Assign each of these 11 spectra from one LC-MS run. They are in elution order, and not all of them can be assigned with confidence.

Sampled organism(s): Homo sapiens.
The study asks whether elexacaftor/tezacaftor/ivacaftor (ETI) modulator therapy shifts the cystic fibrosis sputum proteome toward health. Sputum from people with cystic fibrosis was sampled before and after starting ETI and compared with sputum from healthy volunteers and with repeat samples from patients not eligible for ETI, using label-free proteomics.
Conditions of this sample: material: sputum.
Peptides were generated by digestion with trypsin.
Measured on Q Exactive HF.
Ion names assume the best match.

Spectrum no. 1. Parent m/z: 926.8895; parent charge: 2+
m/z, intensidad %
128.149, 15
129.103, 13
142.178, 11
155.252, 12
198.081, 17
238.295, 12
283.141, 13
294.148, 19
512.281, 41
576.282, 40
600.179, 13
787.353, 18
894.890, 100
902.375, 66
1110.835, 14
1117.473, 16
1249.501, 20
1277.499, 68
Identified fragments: y2 294.148, y5 576.282, b6 787.353, b7 902.375, b9 1117.473, b10 1277.499, y1-H2O 129.103, y5-CH4SO 512.281, a10 1249.501, precursor-CH4SO++ 894.890, internal-PGQ 283.141
Proposed sequence: RDQC(cam)QVDSQC(cam)PGQM(ox)K
Certainty: fairly confident
Observed mass: 1851.764 Da

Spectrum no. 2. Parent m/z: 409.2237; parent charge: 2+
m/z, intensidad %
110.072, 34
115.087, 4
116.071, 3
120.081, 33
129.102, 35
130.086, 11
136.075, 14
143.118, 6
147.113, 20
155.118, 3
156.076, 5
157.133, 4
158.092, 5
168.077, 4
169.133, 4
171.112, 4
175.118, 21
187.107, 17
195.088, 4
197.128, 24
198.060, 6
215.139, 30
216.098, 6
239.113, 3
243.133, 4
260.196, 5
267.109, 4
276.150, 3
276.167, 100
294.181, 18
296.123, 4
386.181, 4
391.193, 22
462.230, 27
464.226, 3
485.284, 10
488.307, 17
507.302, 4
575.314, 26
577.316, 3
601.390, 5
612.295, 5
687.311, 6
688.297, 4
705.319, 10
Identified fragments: y1 175.118, y2 276.167, y3 391.193, y4 462.230, y5 575.314, b2 243.133, y1-NH3 158.092, a2 215.139
Proposed sequence: ELLADTR
Certainty: confident
Observed mass: 816.433 Da

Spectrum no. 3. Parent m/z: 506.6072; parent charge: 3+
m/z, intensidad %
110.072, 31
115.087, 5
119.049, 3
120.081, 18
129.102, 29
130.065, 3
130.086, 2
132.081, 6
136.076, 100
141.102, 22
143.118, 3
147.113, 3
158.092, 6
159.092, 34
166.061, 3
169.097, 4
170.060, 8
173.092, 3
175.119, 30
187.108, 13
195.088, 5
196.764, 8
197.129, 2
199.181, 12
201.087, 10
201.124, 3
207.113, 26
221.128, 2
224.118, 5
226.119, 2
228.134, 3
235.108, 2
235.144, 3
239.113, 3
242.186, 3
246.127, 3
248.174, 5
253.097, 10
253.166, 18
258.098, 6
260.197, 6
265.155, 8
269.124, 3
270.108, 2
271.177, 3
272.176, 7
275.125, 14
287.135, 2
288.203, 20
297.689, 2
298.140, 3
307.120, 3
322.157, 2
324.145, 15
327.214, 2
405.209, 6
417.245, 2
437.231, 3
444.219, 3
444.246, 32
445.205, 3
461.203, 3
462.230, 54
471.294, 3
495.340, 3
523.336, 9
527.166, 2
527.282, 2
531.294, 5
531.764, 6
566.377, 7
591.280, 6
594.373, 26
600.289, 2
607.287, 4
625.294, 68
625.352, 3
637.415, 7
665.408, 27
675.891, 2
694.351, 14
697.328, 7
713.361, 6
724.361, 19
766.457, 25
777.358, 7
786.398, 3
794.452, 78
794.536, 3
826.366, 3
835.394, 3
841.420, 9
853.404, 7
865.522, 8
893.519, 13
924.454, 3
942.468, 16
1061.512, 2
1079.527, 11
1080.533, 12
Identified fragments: y1 175.119, y3 405.209, y4 462.230, y5 625.294, y6 724.361, y7 853.404, b2 327.214, b4 523.336, b5 594.373, b5++ 297.689, b6 665.408, b7 794.452, b8 893.519, y1-NH3 158.092, y2-NH3 287.135, y4-H2O 444.219, y4-NH3 445.205, y5-H2O 607.287, y7-H2O 835.394, b4-H2O++ 253.166, a1 143.118, a4 495.340, a5 566.377, a6 637.415, a7 766.457, a8 865.522, internal-AE-CO 173.092, internal-PV 197.129, internal-AE 201.087, Imm-Y 136.076
Proposed sequence: (cam)-LRPVAAEVYGTER
Certainty: tentative
Observed mass: 1516.800 Da

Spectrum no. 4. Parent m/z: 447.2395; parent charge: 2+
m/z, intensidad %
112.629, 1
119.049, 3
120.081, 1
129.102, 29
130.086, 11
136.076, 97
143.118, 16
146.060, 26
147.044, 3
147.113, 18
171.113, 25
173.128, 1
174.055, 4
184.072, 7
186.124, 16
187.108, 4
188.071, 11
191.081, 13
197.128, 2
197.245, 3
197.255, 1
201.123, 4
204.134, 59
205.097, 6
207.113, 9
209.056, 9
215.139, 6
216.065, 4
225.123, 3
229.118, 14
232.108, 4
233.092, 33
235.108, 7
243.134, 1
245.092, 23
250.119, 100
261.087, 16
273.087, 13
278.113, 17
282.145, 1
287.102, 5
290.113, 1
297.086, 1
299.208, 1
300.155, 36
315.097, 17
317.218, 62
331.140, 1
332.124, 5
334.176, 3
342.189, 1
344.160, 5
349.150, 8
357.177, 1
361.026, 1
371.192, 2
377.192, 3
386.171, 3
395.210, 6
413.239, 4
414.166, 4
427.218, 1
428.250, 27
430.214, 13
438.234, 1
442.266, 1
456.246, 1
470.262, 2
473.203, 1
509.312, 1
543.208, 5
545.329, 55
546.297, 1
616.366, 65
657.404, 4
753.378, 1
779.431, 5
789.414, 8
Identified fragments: y1 147.113, y2 204.134, y3 317.218, y5 545.329, y6 616.366, y7 779.431, b2 278.113, b3 349.150, y1-H2O 129.102, y1-NH3 130.086, y2-H2O 186.124, y2-NH3 187.108, y3-H2O 299.208, y4-H2O 428.250, b2-NH3 261.087, b3-H2O 331.140, b3-NH3 332.124, a2 250.119, precursor-H2O++ 438.234, internal-AV-CO 143.118, internal-AV 171.113, internal-VE-CO 201.123, internal-YA-CO 207.113, internal-EL-CO 215.139, internal-EL-H2O 225.123, internal-VE 229.118, internal-YA 235.108, internal-EL 243.134, internal-AVE-H2O 282.145, internal-AVE 300.155, internal-YAV 334.176, internal-AVEL 413.239, Imm-Y 136.076
Proposed sequence: NYAVELGK
Certainty: confident
Observed mass: 892.464 Da

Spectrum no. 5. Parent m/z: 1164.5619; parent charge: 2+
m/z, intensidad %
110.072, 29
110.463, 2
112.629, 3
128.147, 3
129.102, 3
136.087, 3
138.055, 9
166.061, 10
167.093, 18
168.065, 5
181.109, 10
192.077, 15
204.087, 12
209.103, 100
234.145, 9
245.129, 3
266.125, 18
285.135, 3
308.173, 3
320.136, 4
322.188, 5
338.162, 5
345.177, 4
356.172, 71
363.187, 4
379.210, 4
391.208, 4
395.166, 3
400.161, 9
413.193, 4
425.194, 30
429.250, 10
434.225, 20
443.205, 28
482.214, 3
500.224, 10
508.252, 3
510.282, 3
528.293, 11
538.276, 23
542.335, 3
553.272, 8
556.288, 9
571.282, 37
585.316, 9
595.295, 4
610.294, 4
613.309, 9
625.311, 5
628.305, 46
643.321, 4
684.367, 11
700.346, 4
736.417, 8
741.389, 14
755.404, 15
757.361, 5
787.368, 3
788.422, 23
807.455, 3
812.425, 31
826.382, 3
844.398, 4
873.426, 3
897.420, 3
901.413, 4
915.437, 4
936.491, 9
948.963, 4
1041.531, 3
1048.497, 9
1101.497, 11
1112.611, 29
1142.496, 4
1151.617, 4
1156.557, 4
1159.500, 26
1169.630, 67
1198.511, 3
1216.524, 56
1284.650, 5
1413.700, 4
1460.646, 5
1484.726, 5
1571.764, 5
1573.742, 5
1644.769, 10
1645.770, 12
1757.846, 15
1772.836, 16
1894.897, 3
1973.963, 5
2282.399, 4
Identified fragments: y2 234.145, y3 363.187, y4 434.225, y5 571.282, y6 684.367, y7 755.404, y10 1112.611, y12 1413.700, y13 1484.726, y14 1571.764, y16 1772.836, b2 209.103, b3 356.172, b4 443.205, b5 556.288, b6 643.321, b7 757.361, b8 844.398, b9 915.437, b10 1101.497, b11 1216.524, b13 1460.646, b14 1573.742, b14++ 787.368, b15 1644.769, b16 1757.846, b17 1894.897, y1-H2O 129.102, y3-H2O 345.177, y5-H2O 553.272, b3-H2O 338.162, b4-H2O 425.194, b5-H2O 538.276, b6-H2O 625.311, b8-H2O 826.382, b9-H2O 897.420, b11-H2O 1198.511, a2 181.109, a5 528.293, internal-PF 245.129, internal-HF 285.135, internal-AIH 322.188, internal-PFIA 429.250, internal-PFIAI 542.335, Imm-H 110.072, b15 M+1 1645.770
Proposed sequence: AHFSISNSAE(cam)DPFIAIHAESK
Certainty: tentative
Alternatives: AHFSISNSAED(cam)PFIAIHAESK [doubtful]
The peaks do not settle the modification site.
Observed mass: 2327.109 Da

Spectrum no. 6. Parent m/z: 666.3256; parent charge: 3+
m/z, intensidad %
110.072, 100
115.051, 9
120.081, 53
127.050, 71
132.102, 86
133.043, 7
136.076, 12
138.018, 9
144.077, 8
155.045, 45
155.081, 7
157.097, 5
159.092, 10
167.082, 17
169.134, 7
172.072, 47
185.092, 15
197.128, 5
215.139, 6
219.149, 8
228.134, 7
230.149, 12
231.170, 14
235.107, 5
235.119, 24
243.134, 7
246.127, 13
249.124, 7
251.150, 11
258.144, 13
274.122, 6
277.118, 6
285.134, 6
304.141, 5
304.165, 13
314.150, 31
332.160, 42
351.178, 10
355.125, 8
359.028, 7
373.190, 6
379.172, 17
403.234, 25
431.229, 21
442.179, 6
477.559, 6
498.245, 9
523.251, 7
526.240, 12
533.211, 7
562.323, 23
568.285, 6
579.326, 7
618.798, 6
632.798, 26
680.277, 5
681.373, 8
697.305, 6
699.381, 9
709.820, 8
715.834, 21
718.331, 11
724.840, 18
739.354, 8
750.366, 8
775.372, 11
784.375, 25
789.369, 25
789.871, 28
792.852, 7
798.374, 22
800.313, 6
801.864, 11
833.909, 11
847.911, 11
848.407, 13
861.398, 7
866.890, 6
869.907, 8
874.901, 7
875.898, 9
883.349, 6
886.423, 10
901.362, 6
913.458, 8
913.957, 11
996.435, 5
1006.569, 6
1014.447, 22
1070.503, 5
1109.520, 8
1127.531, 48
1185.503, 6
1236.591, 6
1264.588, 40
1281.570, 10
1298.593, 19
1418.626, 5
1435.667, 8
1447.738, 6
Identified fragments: y1 132.102, y2 231.170, y5 562.323, y6 699.381, y13 1447.738, y17++ 913.458, b2 172.072, b7 697.305, b12 1185.503, b13 1298.593, b14++ 718.331, y6-H2O 681.373, b2-NH3 155.045, b6-NH3 533.211, b7-NH3 680.277, b13-NH3 1281.570, b14-NH3 1418.626, b14-NH3++ 709.820, b16-NH3++ 801.864, b17-H2O++ 874.901, a2 144.077, internal-PSF-H2O 314.150, internal-PSF 332.160, internal-PGSH 379.172, internal-PSFV 431.229, internal-PGSHF 526.240, Imm-H 110.072, Imm-F 120.081, Imm-C(cam) 133.043, y17++ M+1 913.957
Proposed sequence: GNPGSHFC(cam)GGTLIHPSFVL
Certainty: fairly confident
Observed mass: 1995.955 Da

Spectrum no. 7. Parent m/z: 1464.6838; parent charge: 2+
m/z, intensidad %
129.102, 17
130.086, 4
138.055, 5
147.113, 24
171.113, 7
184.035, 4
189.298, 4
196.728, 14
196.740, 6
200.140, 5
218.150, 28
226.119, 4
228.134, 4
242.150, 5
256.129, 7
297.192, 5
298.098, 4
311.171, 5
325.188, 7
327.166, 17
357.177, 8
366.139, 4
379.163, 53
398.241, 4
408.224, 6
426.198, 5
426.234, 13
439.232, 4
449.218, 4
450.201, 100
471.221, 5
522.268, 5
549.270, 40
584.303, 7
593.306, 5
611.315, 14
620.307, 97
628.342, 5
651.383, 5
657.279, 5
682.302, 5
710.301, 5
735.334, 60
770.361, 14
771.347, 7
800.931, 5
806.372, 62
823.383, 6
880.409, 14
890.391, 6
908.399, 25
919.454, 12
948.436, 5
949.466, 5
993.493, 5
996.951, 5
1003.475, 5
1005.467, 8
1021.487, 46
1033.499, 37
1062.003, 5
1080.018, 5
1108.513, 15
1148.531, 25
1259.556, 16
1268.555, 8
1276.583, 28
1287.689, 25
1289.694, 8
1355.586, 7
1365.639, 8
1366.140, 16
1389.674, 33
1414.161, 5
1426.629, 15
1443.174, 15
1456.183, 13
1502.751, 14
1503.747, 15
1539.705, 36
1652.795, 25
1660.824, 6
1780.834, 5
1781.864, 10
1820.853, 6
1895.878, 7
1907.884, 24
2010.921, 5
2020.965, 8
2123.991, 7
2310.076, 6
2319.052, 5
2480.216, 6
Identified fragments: none made
Proposed sequence: unknown
Observed mass: 2927.353 Da

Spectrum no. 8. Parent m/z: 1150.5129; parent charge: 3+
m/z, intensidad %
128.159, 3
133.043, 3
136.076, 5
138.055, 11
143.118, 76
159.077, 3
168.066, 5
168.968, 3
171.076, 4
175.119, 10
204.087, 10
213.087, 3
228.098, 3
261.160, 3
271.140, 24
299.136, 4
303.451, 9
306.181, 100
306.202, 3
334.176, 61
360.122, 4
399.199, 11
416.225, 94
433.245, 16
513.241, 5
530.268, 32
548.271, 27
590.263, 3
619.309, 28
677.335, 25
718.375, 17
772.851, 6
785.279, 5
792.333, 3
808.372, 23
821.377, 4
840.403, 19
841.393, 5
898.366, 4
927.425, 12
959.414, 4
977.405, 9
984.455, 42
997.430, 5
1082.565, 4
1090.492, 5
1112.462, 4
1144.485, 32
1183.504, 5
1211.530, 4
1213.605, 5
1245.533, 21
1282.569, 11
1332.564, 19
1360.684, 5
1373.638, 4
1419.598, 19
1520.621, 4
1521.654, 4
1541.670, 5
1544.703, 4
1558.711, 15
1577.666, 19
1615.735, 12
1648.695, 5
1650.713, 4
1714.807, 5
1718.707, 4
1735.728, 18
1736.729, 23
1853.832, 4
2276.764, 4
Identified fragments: y1 175.119, y4 416.225, y5 530.268, y6 677.335, y7 840.403, y8 927.425, y9 984.455, y10 1144.485, y11 1245.533, y12 1332.564, y13 1419.598, y15 1577.666, y16 1648.695, y17 1735.728, b2 334.176, b3 433.245, b4 548.271, b5 619.309, b6 718.375, b9 1082.565, b10 1213.605, b11 1373.638, b13 1544.703, b13++ 772.851, b14 1615.735, b14++ 808.372, b15 1714.807, y4-NH3 399.199, y5-NH3 513.241, y17-NH3 1718.707, a1 143.118, a2 306.181, internal-SA 159.077, Imm-C(cam) 133.043, Imm-Y 136.076, y17 M+1 1736.729
Proposed sequence: (cam)-IYVDAVINHMC(cam)GNAVSAGTSSTC(cam)GSYFNPGSR
Certainty: leaning
Observed mass: 3448.517 Da

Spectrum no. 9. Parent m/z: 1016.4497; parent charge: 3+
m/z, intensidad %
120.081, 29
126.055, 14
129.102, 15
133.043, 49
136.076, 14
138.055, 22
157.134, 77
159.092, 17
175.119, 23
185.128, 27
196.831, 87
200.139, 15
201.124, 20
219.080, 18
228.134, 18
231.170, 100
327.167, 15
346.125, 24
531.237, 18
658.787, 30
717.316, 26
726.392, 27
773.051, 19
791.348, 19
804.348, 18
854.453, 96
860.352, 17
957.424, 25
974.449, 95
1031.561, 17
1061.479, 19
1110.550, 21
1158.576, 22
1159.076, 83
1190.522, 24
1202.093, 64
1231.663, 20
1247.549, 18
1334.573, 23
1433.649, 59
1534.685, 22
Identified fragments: y2 231.170, b4 531.237, b5 717.316, b6 804.348, b8 974.449, b9 1061.479, b10 1190.522, b11 1247.549, b12 1334.573, b13 1433.649, b14 1534.685, b8-NH3 957.424, b12-H2O++ 658.787, internal-TED 346.125, Imm-C(cam) 133.043, Imm-W 159.092
Proposed sequence: KC(cam)NQWSGLSEGSVTC(cam)SSASTTEDC(cam)IALV
Certainty: fairly confident
Observed mass: 3046.327 Da

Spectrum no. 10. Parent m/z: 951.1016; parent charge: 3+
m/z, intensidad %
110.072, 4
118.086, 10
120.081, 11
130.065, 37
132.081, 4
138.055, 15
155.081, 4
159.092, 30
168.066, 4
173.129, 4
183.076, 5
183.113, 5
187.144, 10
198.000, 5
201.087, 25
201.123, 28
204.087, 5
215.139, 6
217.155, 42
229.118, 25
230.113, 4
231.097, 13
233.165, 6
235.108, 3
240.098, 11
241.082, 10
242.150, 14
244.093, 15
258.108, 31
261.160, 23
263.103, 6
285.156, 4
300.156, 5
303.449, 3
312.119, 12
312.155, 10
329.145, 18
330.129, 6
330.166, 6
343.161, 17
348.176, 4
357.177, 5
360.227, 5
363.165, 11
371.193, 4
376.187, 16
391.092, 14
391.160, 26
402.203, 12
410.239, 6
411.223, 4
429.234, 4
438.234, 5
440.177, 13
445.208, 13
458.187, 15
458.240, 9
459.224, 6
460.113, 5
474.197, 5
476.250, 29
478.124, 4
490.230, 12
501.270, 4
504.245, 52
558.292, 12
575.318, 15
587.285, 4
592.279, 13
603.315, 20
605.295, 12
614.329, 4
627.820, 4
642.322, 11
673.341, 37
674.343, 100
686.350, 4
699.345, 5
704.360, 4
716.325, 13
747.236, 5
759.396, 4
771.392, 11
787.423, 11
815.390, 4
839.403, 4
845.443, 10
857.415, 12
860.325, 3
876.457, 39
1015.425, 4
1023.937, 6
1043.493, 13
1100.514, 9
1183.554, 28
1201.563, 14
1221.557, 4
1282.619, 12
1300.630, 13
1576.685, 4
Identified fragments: y1 118.086, y2 217.155, y7 787.423, b2 229.118, b5 642.322, b6 699.345, b8 857.415, b9 1043.493, b10 1100.514, b11 1201.563, b12 1300.630, b8-H2O 839.403, b11-H2O 1183.554, b11-H2O++ 592.279, b12-H2O 1282.619, b18-H2O++ 1023.937, a2 201.123, a5 614.329, internal-AEV 300.156, internal-EAE-H2O 312.119, internal-QEA 329.145, internal-EAE 330.129, internal-IQE 371.193, internal-C(cam)DD 391.092, internal-QEAE 458.187, internal-C(cam)DDS 478.124, Imm-H 110.072, Imm-W 159.092
Proposed sequence: VEIYHGGTWGTVC(cam)DDSWTIQEAEVV
Certainty: confident
Observed mass: 2850.283 Da

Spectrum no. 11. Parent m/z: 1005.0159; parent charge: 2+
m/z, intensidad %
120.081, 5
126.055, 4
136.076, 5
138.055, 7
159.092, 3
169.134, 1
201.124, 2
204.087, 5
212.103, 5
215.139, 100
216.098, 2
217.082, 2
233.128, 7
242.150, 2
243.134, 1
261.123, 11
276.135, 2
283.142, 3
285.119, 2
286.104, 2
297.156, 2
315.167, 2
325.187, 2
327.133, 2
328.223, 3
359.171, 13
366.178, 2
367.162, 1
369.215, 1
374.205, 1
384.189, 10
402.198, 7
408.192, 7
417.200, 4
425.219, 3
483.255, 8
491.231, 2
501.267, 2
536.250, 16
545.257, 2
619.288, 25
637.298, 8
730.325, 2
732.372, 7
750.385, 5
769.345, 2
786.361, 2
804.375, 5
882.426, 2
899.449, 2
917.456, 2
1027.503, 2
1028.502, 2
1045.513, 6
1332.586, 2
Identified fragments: y2 215.139, y3 328.223, b2 201.124, b3 315.167, b4 402.198, b5 501.267, b8 804.375, b9 917.456, b10 1045.513, b3-H2O 297.156, b4-H2O 384.189, b5-H2O 483.255, b8-H2O 786.361, b9-H2O 899.449, b10-H2O 1027.503, a4 374.205, internal-TN 216.098, internal-SE 217.082, internal-PY-CO 233.128, internal-LQ 242.150, internal-EL 243.134, internal-PY 261.123, internal-FQ 276.135, internal-PYF 408.192, internal-SSEL 417.200, internal-QPYF 536.250, internal-PYFQT 637.298, internal-PYFQTL 750.385, Imm-F 120.081, Imm-Y 136.076, b10-H2O M+1 1028.502
Proposed sequence: VTNSVSSELQPYFQTLPV
Certainty: confident
Observed mass: 2008.017 Da